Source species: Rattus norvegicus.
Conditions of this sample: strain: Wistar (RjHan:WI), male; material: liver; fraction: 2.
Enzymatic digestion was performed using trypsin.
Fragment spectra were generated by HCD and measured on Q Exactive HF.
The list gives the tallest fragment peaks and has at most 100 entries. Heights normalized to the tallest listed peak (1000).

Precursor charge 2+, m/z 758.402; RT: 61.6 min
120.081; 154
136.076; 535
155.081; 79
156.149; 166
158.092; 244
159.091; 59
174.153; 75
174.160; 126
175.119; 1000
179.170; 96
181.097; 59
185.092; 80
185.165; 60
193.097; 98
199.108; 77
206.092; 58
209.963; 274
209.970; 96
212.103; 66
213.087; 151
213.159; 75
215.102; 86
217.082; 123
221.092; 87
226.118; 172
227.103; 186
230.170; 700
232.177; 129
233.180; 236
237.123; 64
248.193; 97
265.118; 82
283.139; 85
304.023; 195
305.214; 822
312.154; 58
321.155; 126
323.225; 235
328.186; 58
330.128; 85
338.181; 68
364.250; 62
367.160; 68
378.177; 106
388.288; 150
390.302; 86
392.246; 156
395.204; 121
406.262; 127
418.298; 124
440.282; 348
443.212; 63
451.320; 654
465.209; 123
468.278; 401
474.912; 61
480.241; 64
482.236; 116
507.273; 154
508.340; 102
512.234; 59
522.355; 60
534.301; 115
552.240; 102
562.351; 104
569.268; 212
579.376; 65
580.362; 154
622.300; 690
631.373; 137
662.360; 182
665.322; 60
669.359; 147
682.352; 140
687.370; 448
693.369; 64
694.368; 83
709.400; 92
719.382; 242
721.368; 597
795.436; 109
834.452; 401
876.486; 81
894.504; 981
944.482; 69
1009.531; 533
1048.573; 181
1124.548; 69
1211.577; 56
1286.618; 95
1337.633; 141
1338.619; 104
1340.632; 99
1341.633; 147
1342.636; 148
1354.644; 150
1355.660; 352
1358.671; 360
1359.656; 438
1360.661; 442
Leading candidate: (tmtpro)-SDDVILSSGYR
Est. probability: 99%
Mods: a TMTpro tag on the N-terminus | Formula: C59[13C]7H107N15[15N]2O23 | Theoretical neutral mass: 1514.7901 Da | Bonds covered: 10 of 10 | Protein match: Acyl-coenzyme A synthetase ACSM3, mitochondrial (Acsm3, Q6SKG1) | Protein positions: 471-481 | Taxon: Rattus norvegicus
Identified fragments: immonium Y at 136.076; y1-NH3 at 158.092; y1 at 175.119; whole tag at 305.214; y2-NH3 at 321.155; DVI internal at 328.186; DDV internal at 330.128; y2 at 338.181; a1 at 364.250; y3-NH3 at 378.177; b1 at 392.246; y3 at 395.204; DDVI internal at 443.212; y4-NH3 at 465.209; y4 at 482.236; b2 at 507.273; y5-NH3 at 552.240; y5 at 569.268; b3 at 622.300; y6-NH3 at 665.322; y6 at 682.352; a4 at 693.369; b4 at 721.368; y7 at 795.436; b5 at 834.452; y8-H2O at 876.486; y8 at 894.504; y9 at 1009.531; y10 at 1124.548